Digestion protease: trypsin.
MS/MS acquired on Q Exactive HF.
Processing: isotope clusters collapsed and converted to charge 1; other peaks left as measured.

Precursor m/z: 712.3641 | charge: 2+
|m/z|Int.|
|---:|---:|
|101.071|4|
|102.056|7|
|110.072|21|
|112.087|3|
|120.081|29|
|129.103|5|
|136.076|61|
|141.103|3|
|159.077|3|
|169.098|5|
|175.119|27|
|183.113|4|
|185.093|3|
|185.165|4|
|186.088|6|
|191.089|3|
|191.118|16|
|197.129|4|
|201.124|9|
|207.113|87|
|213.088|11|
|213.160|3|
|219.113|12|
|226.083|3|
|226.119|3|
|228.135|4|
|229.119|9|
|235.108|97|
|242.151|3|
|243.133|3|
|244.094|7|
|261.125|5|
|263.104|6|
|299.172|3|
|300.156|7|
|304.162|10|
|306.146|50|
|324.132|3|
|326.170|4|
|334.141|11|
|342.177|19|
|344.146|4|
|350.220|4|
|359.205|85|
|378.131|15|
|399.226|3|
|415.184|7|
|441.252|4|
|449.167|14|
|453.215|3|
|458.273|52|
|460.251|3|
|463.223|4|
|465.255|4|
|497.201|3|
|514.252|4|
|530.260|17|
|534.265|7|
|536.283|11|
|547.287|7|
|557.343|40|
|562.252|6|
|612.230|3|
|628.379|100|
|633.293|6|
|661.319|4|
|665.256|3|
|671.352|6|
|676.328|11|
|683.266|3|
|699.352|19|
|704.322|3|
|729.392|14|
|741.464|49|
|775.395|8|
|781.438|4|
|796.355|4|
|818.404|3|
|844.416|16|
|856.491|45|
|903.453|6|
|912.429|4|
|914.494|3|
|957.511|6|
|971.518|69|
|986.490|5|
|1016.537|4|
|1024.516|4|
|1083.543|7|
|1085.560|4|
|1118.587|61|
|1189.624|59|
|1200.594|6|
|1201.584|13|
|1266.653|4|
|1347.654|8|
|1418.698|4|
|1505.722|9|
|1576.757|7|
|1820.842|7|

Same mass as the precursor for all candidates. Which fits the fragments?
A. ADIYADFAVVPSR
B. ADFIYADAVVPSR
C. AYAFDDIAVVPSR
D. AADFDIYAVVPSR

C

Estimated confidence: high, 99%
Assignments:
628.379: y6+
235.108: b2+
207.113: a2+
359.205: y3+
971.518: y9+
1118.587: y10+
136.076: immonium Y
1189.624: y11+
458.273: y4+
306.146: b3+
741.464: y7+
856.491: y8+
557.343: y5+
120.081: immonium F
175.119: y1+
342.177: y3-NH3+
191.118: internal AF-CO
378.131: internal FDD
449.167: internal AFDD
219.113: internal AF
334.141: internal AFD
201.124: internal DI-CO
229.119: internal DI
300.156: internal DIA
415.184: internal DDIA
263.104: internal FD
344.146: internal DDI
197.129: internal VP
796.355: b7+
441.252: y4-NH3+
683.266: b6+
497.201: internal YAFD
185.093: internal PS
112.087: immonium R-NH3
399.226: internal DIAV
453.215: b4+
665.256: b6-H2O+